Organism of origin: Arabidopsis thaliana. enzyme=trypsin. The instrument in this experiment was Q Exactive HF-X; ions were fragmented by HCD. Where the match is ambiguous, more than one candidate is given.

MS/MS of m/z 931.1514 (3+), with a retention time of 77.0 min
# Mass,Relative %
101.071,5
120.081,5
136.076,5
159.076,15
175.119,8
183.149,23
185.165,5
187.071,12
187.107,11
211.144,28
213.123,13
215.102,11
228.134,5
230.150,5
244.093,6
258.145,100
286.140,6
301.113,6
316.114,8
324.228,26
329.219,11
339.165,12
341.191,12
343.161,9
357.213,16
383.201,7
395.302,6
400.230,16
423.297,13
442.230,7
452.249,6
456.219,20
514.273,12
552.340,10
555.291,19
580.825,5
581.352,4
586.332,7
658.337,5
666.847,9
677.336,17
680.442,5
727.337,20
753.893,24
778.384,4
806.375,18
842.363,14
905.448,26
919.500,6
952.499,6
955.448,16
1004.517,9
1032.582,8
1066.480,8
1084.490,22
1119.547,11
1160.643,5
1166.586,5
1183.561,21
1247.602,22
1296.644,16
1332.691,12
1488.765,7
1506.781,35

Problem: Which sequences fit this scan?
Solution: DVLNILHNLQGDLVGADVVEYNPQR (99%)

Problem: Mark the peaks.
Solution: 175.119: y1; 400.230: y3; 514.273: y4; 677.336: y5; 806.375: y6; 905.448: y7; 1004.517: y8; 1119.547: y9; 1247.602: y11; 215.102: b2; 442.230: b4; 919.500: b8; 1032.582: b9; 1160.643: b10; 580.825: b10^2+; 1332.691: b12; 666.847: b12^2+; 383.201: y3-NH3; 658.337: b12-NH3^2+; 187.107: a2; 228.134: internal VGA; 244.093: internal GAD; 286.140: internal GDL; 301.113: internal QGD; 343.161: internal VGAD; 101.071: imm. Q; 136.076: imm. Y

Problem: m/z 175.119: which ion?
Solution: The ion observed at m/z 175.119 is y1. It represents the last residue (R), charge 1+.

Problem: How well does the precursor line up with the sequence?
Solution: Referenced to the computed m/z of 931.1506, the error is +0.8 ppm.